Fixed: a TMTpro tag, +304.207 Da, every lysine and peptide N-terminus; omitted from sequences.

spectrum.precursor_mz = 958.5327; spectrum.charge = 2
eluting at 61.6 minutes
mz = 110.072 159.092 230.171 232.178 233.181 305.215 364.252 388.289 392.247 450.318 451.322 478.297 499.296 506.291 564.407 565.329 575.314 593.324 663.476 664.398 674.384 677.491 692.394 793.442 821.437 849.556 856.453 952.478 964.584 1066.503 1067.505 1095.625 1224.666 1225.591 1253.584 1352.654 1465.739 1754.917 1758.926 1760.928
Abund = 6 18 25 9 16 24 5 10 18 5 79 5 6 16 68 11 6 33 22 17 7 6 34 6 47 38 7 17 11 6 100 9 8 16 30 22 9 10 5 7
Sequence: SNSVEMDWVLK
P(correct): 99%
Other contenders: none in contention
Formula: C73[13C]14H140N16[15N]4O25S
Explained intensity: 85%
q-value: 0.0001
Source protein: Heterogeneous nuclear ribonucleoprotein H2 (Hnrnph2, P70333)
Position in protein: 88-98
Stretches of unproven order: none
Ion assignments:
  451.322 y1 +K
  564.407 y2 +L
  663.476 y3 +V
  849.556 y4 +W
  964.584 y5 +D
  1095.625 y6 +M
  1224.666 y7 +E
  392.247 b1 +S
  506.291 b2 +N
  593.324 b3 +S
  692.394 b4 +V
  821.437 b5 +E
  952.478 b6 +M
  1067.505 b7 +D
  1253.584 b8 +W
  1352.654 b9 +V
  1465.739 b10 +L
  575.314 b3-H2O
  674.384 b4-H2O
  364.252 a1
  478.297 a2
  565.329 a3
  664.398 a4
  793.442 a5
  1225.591 a8
  159.092 W immonium
  305.215 cleaved tag

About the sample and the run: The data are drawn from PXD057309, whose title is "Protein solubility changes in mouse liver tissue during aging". Source organism: Mus musculus. Sample conditions: run type: fraction series; material: liver; fraction: 48. Protease used: trypsin. Data were collected with HCD fragmentation on Orbitrap Exploris 480.